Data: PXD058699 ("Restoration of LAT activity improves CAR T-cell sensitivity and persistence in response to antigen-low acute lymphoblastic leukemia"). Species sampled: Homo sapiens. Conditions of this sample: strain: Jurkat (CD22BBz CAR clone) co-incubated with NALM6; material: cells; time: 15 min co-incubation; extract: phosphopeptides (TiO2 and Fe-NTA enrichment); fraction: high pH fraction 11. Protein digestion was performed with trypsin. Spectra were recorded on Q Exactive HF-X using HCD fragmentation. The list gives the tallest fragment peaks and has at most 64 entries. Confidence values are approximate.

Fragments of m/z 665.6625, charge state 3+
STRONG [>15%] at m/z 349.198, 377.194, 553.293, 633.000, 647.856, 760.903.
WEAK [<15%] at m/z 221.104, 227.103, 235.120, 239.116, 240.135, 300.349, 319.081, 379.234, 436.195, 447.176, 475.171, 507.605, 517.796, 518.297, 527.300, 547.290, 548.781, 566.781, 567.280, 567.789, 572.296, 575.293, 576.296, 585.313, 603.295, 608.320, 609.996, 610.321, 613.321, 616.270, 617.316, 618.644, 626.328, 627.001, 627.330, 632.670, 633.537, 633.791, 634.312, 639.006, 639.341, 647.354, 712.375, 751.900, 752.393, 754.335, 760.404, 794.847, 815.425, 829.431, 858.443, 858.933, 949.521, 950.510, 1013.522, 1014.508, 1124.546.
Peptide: S(ph)LGHPEPLSNGR(+6)PQGNSR(+6), 90%
Mods: phosphorylation on S1, a heavy SILAC label on R12 and a heavy SILAC label on R18
Molecular formula: C66[13C]12H128N29O30P
Theoretical neutral mass: 1993.9522 Da
Error: +6.7 ppm
Explained intensity: 66%
Bond coverage: 6 of 17
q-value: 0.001
Protein: Presenilin-1 (PSEN1, P49768)
Residues: 43-60
Species: Homo sapiens
Precursor neutral mass: 1993.966 Da
Residues whose order the peaks leave open: P7-R18
Ions assigned:
- PE internal, 227.103
- HP internal, 235.120
- b3-H3PO4, 240.135
- b4-H3PO4, 377.194
- a4, 447.176
- b4, 475.171
- y15+++, 553.293
- y16+++, 572.296
- b6-H3PO4, 603.295
- y17+++, 609.996
- p-H3PO4+++, 633.000
- y12-NH3++, 639.341
- y12++, 647.856
- y13++, 712.375
- y14-H2O++, 751.900
- y14-NH3++, 752.393
- y14++, 760.903
- y15++, 829.431
- b17-H3PO4++, 858.933
- b10-H3PO4, 1014.508